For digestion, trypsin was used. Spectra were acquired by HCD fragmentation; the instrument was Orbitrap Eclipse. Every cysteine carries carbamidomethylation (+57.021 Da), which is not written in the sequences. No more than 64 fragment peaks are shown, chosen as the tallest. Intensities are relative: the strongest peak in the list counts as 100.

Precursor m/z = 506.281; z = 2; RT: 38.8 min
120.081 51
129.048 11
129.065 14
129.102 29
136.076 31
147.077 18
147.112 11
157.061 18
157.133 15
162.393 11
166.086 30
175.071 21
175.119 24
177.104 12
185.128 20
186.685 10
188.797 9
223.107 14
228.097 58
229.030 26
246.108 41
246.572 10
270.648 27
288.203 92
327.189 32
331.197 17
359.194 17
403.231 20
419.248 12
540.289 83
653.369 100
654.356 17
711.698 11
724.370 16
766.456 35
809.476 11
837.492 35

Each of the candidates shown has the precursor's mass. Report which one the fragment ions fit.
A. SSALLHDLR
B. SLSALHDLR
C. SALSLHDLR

The answer is A. How many b and y ions does each candidate match? 14 for A, 9 for B and 9 for C.

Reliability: 0.99
Peaks accounted for: [(175.12, "y1"), (288.20, "y2"), (403.23, "y3"), (540.29, "y4"), (270.65, "y4^2"), (653.37, "y5"), (327.19, "y5^2"), (766.46, "y6"), (837.49, "y7"), (419.25, "y7^2"), (175.07, "b2"), (246.11, "b3"), (359.19, "b4"), (724.37, "b7"), (157.06, "b2-H2O"), (228.10, "b3-H2O"), (147.08, "a2"), (331.20, "a4"), (157.13, "int(AL-CO)"), (185.13, "int(AL)")]